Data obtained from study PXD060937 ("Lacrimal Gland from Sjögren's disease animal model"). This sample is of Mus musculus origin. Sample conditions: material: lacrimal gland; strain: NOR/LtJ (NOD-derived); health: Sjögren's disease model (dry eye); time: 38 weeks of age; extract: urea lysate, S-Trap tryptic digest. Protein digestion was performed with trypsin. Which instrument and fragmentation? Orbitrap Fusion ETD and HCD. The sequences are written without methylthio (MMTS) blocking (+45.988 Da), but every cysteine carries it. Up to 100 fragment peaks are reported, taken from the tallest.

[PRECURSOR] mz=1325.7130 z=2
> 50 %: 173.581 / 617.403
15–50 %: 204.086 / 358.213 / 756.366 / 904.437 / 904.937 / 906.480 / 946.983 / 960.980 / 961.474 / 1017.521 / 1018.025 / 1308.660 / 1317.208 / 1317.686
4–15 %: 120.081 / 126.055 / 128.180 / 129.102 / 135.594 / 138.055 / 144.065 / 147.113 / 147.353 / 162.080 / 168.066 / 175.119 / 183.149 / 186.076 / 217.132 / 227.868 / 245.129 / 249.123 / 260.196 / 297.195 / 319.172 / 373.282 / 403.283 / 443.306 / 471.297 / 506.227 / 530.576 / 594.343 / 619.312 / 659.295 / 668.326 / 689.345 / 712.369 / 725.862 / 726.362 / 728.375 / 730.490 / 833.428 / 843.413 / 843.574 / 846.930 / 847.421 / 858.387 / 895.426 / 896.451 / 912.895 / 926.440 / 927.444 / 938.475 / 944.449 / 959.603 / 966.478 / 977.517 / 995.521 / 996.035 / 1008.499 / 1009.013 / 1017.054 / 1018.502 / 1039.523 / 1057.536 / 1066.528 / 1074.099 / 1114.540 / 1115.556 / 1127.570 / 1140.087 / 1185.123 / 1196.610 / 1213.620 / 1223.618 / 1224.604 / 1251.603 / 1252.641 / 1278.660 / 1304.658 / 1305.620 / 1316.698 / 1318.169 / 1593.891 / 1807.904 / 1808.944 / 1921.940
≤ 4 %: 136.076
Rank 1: TFEQLHSTIGHQALEDILPFLLK
Confidence in the match: 0.99
Alternative assignments: nothing close
Mods: none
Formula: C123H192N30O35
Monoisotopic mass: 2649.4166 Da
Error: -2.0 ppm
Matched intensity: 50%
Protein: Stalled ribosome sensor GCN1 (Gcn1, E9PVA8)
Residues: 2028-2050
Taxon: Mus musculus
Residues whose order the peaks leave open: T1-F2, E3-Q4, Q12-A13, L14-E15, P19-F20
Fragment assignments:
- 617.403: y5
- 904.937: b16^2+i
- 904.437: b16^2
- 1018.025: b18^2+i
- 961.474: b17^2+i
- 358.213: internal LPF
- 1317.208: parent-NH3^2
- 1017.521: b18^2
- 960.980: b17^2
- 756.366: b6
- 730.490: y6
- 471.297: internal ILPF
- 1593.891: y14
- 1057.536: b9
- 944.449: b8
- 1039.523: b9-H2O
- 619.312: b5
- 728.375: a6
- 1251.603: b11
- 373.282: y3
- 843.413: b7
- 129.102: y1-H2O
- 1316.698: parent-H2O^2
- 506.227: b4
- 843.574: y7
- 726.362: b13^2+i
- 895.426: b16-H2O^2
- 927.444: b8-H2O+i
- 1114.540: b10
- 120.081: imm(F)
- 846.930: b15^2
- 1252.641: b22^2
- 926.440: b8-H2O
- 1009.013: b18-NH3^2
- 147.113: y1
- 1008.499: b18-H2O^2
- 1223.618: a11
- 249.123: b2
- 260.196: y2
- 725.862: b13^2